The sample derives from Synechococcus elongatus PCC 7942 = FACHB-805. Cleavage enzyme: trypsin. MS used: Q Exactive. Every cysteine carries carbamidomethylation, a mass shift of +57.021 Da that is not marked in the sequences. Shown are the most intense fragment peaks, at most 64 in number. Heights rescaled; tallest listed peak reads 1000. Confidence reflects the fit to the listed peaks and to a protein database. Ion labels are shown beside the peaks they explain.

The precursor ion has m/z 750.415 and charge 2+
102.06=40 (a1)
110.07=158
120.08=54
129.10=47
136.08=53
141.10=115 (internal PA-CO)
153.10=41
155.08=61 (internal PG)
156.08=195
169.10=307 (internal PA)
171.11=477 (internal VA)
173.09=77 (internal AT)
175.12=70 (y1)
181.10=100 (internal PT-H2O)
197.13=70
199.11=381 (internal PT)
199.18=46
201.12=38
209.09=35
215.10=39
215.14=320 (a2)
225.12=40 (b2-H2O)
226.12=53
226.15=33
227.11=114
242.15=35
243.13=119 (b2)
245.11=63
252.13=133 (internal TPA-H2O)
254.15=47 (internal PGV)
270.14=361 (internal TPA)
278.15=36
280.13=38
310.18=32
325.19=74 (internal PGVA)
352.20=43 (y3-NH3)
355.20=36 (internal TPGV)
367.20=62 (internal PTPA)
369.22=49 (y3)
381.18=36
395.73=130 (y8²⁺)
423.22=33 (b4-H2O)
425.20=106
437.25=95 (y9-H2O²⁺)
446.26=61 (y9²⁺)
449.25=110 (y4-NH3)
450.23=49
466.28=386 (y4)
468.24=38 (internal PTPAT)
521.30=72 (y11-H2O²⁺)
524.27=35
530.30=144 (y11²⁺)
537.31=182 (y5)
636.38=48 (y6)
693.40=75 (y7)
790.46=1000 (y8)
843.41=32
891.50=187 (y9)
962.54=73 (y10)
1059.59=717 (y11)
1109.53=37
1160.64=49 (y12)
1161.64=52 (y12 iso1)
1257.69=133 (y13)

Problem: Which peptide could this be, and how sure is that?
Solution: ELPTPATPGVAPPPR
Chance of being right: 99%

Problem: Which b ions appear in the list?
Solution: b2.

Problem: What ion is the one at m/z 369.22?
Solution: The ion y3 accounts for m/z 369.22: the last 3 residues (PPR), charge 1+.

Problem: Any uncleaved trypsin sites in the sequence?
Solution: There are none.

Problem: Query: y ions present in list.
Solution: y1, y3, y4, y5, y6, y7, y8, y9, y10, y11, y12 and y13.